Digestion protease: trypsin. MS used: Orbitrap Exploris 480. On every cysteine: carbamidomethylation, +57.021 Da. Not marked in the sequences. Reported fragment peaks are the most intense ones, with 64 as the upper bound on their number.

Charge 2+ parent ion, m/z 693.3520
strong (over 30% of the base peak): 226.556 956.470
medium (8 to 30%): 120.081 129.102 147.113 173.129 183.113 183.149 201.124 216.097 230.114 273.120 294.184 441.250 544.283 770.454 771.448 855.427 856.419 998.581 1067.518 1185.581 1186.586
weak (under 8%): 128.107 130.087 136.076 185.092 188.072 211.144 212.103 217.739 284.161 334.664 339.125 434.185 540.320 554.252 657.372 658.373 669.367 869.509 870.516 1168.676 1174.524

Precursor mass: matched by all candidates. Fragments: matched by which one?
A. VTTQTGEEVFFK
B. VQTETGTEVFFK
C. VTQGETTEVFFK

Select A (VTTQTGEEVFFK). Matched b and y ions by option: 9 for A, 5 for B and 7 for C.

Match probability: 0.99
Annotation:
120.08 → imm F
129.10 → y1-H2O
130.09 → y1-NH3
147.11 → y1
173.13 → a2
183.11 → b2-H2O
201.12 → b2
284.16 → b3-H2O
294.18 → y2
441.25 → y3
540.32 → y4
669.37 → y5
855.43 → y7
956.47 → y8
1185.58 → y10
1186.59 → y10 isotope
Probable second peptide in the scan: SQGLQVIIASNPR/2 at m/z 691.89, with b2 216.10, b3 273.12, y5 544.28, y6 657.37, y7 770.45